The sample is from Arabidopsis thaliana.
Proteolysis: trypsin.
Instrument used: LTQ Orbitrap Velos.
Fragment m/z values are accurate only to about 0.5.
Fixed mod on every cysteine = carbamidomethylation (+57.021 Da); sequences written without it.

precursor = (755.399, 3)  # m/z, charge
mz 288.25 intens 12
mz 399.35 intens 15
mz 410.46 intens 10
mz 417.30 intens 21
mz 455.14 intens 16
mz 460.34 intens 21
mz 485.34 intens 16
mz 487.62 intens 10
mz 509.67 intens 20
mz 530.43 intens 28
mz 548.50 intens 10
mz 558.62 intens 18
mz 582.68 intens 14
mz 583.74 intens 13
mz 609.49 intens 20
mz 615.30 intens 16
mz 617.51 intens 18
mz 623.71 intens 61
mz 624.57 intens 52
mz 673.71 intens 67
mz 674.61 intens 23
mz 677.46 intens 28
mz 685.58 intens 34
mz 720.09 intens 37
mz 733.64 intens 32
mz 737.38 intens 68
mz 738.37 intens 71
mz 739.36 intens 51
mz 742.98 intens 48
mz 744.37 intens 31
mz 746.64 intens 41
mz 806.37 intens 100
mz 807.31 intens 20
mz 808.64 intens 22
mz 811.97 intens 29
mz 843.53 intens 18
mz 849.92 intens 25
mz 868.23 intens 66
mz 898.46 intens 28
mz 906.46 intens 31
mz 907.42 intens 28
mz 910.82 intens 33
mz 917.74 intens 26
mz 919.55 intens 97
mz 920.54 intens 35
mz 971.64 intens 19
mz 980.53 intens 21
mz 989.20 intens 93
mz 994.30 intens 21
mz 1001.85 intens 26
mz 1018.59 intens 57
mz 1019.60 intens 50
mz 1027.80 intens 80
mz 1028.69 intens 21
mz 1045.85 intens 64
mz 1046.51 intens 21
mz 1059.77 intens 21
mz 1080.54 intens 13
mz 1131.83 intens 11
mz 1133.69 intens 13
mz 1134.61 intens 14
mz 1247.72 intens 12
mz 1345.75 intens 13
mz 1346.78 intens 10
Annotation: y2 (288.25), y3-H2O (399.35), y3 (417.30), y7++ (460.34), b4 (485.34), y4 (530.43), b10++ (623.71), b11++ (673.71), y5 (677.46), y6 (806.37), y6 M+1 (807.31), b14++ (868.23), y7 (919.55), y7 M+1 (920.54), b16++ (989.20), y8 (1018.59), b17++ (1045.85), y9 (1131.83), b9 (1133.69), b11 (1345.75), b11 M+1 (1346.78)
Possible identities:
  NKLEDLYEQIVLEM(ox)IELR | 0.99
Monoisotopic mass: 2263.1770 Da | Cleavages seen: 10 of 17 | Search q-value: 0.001 | Precursor neutral mass: 2263.175 Da | Order not shown by the fragments: N1-E4, D5-Q9